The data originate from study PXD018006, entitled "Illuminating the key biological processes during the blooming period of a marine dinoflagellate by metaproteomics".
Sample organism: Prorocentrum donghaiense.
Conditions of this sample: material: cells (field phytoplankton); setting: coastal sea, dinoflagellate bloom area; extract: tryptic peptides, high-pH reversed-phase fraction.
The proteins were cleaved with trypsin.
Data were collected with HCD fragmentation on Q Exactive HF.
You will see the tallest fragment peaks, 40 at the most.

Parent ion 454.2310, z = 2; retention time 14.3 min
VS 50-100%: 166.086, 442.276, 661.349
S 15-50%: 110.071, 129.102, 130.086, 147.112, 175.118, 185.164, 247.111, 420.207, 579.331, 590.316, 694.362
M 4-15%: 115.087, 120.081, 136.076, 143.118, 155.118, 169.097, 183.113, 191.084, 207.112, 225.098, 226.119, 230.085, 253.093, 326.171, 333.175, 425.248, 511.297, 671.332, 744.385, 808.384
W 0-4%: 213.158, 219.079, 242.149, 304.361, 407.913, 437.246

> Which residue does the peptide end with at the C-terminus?
K (lysine).

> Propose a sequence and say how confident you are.
#1 VM(ox)AGLSGEK | near certain

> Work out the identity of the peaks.
147.112 (y1); 333.175 (y3); 420.207 (y4); 590.316 (y6); 661.349 (y7); 808.384 (y8); 247.111 (b2); 129.102 (y1-18); 130.086 (y1-17); 744.385 (y8-64); 183.113 (b2-64); 242.149 (AGL internal)

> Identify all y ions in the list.
y1, y3, y4, y6, y7 and y8.